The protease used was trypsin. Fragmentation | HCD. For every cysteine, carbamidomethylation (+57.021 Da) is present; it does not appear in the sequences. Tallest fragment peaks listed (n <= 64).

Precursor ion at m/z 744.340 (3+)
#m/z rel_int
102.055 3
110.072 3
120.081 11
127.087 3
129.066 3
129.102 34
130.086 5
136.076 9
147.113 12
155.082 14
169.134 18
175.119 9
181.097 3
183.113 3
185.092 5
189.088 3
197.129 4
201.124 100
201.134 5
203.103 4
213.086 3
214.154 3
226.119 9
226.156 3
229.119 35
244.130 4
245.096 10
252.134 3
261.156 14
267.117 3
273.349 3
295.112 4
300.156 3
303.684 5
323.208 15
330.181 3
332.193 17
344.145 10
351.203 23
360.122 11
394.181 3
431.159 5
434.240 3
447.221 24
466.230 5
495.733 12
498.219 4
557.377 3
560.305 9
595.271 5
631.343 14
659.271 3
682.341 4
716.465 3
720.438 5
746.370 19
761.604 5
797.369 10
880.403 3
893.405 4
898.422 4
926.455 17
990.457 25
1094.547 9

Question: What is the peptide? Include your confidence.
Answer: DLDPGPVTTEDTPM[+15.9949]DAIDANK (prob. 0.99)

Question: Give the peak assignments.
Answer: y1 +K (147.11), y2 +N (261.16), y3 +A (332.19), y4 +D (447.22), y5 +I (560.31), y6 +A (631.34), y7 +D (746.37), y8 +M[+15.9949] (893.41), y9 +P (990.46), y9²⁺ (495.73), b2 +DL (229.12), b3 +D (344.15), b5 +PG (498.22), b6 +P (595.27), y1-H2O (129.10), y1-NH3 (130.09), y2-NH3 (244.13), y9-CH4SO (926.46), a2 (201.12), int(PG-CO) (127.09), int(PG) (155.08), int(PV-CO) (169.13), int(DP-CO) (185.09), int(PV) (197.13), int(TT) (203.10), int(DP) (213.09), int(PM[+15.9949]) (245.10), int(PGP) (252.13), int(DAI) (300.16), int(PGPV) (351.20), int(PM[+15.9949]D) (360.12), int(PM[+15.9949]DA) (431.16), int(PM[+15.9949]DAID) (659.27), E immonium (102.06)

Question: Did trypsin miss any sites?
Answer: No missed sites.

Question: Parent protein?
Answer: Transport and Golgi organization protein 1 homolog (MIA3, Q5JRA6, Homo sapiens), residues 1107 to 1127.

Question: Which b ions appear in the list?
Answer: b2, b3, b5 and b6.

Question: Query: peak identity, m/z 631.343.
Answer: Peak at m/z 631.343, assigned y6: the last 6 residues (AIDANK), charge 1+.